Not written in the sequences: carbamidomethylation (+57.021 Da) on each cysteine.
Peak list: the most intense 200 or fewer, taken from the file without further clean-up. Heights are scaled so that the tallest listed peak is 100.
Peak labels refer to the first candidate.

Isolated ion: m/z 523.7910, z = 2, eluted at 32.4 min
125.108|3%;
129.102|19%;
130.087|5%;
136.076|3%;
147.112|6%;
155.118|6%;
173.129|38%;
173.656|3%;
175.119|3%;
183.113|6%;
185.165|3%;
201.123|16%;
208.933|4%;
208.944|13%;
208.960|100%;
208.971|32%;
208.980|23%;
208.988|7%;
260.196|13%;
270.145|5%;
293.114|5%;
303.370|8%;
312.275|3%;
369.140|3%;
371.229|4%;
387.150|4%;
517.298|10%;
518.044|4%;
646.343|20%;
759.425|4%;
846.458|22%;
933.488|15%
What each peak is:
129.102,y1-18
130.087,y1-17
147.112,y1
173.129,a2
183.113,b2-18
201.123,b2
260.196,y2
270.145,b3-18
369.140,internal-EEQ-18
371.229,y3-17
387.150,internal-EEQ
517.298,y4
646.343,y5
759.425,y6
846.458,y7
933.488,y8
Ranked matches:
  LSSLEEQLK: 0.99
Modifications: none | Elemental formula: C45H79N11O17 | Precursor mass error: +1.8 ppm | Share of listed intensity explained: 46% | Bonds covered: 7 of 8 | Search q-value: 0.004 | Precursor neutral mass: 1045.567 Da | Order not shown by the fragments: E6-Q7

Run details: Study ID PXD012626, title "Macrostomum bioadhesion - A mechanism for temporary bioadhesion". The sample material stems from Macrostomum lignano. Sample details: strain: DV1; material: tail tissue; extract: deglycosylated. Digestion enzyme: trypsin. Mass spectrometer Q Exactive, fragmentation HCD.